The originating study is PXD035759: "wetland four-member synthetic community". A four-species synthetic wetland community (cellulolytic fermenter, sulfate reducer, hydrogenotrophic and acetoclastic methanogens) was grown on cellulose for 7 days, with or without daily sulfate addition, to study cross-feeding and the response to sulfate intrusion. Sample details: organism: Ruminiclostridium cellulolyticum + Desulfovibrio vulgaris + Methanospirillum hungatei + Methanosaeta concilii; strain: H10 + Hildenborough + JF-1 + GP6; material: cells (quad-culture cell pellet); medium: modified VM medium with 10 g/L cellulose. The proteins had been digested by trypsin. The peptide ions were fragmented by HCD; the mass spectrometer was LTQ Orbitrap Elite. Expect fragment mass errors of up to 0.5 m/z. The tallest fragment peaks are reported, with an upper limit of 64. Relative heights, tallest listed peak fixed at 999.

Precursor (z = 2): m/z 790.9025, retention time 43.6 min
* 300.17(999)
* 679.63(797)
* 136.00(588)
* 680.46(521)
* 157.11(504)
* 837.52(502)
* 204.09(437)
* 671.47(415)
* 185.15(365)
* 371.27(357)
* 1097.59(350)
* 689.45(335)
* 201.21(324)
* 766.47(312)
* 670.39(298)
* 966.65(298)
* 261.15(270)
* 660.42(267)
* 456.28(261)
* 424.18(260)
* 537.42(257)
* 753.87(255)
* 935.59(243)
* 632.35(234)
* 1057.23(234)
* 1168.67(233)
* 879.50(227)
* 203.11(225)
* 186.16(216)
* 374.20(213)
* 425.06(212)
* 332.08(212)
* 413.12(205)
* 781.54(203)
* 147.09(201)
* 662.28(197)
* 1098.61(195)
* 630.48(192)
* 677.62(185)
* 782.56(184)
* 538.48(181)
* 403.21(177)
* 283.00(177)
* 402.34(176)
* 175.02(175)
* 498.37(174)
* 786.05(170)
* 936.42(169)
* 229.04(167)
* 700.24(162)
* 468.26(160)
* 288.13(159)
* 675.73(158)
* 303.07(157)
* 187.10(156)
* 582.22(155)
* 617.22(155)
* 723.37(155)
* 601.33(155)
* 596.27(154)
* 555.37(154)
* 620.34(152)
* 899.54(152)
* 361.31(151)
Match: AIDLAMEATQYGIGK
Probability correct: 99%
Alternatives: n/a
Error: -0.7 ppm
Intensity explained: 34%
From protein: Cytochrome c nitrite reductase subunit NrfA (nrfA, Q72EF3)
Neutral mass: 1579.790 Da
Order not shown by the fragments: A1-I2, T9-Q10, G12-I13
Explained peaks: imm Y 136.00, y1 147.09, a2 157.11, b2 185.15, y2 204.09, b3 300.17, y4 374.20, a5 456.28, y5 537.42, y7 766.47, y8 837.52, y9 966.65, y10 1097.59, y10 M+1 1098.61, y11 1168.67